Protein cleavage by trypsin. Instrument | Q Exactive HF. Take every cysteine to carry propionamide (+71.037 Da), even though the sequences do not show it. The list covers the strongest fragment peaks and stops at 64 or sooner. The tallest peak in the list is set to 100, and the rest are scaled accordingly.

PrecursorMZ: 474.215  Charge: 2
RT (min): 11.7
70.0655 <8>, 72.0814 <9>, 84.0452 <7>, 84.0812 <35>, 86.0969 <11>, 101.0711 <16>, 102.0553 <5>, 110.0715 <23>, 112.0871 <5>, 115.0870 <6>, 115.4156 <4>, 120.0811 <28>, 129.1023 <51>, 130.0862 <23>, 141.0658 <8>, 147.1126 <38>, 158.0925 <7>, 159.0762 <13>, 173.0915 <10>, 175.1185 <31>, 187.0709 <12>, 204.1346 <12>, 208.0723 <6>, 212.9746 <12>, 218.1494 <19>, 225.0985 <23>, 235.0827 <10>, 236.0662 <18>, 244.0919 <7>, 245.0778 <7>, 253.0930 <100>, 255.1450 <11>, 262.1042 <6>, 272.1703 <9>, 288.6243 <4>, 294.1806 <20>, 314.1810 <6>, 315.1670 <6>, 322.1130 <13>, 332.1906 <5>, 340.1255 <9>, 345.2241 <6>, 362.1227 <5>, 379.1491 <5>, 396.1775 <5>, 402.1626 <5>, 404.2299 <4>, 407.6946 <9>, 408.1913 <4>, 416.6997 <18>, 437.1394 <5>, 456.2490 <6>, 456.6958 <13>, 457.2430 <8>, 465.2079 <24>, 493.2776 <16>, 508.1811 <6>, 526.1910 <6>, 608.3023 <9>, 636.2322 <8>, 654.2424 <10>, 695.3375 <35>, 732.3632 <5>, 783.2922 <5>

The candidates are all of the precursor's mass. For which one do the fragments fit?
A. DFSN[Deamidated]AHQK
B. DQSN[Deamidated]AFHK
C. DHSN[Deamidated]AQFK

C; DHSN[Deamidated]AQFK. Ion matches (b and y): 2 for A, 3 for B and 10 for C.

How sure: almost certain, 99%
Annotated peaks:
  253.0930 b2
  129.1023 y1-H2O
  147.1126 y1
  695.3375 y6
  84.0812 Imm-K-NH3
  120.0811 Imm-F
  465.2079 parent-H2O++
  110.0715 Imm-H
  130.0862 y1-NH3
  225.0985 a2
  294.1806 y2
  416.6997 y7++
  493.2776 y4
  101.0711 Imm-Q
  322.1130 b3-H2O
  159.0762 internal N[Deamidated]A-CO
  187.0709 internal N[Deamidated]A
  654.2424 b6
  235.0827 b2-H2O
  608.3023 y5
  340.1255 b3
  407.6946 y7-H2O++
  636.2322 b6-H2O
  84.0452 Imm-Q-NH3
  526.1910 b5
  508.1811 b5-H2O
  437.1394 b4-H2O
  402.1626 internal SN[Deamidated]AQ
  408.1913 y7-NH3++
  404.2299 y3-H2O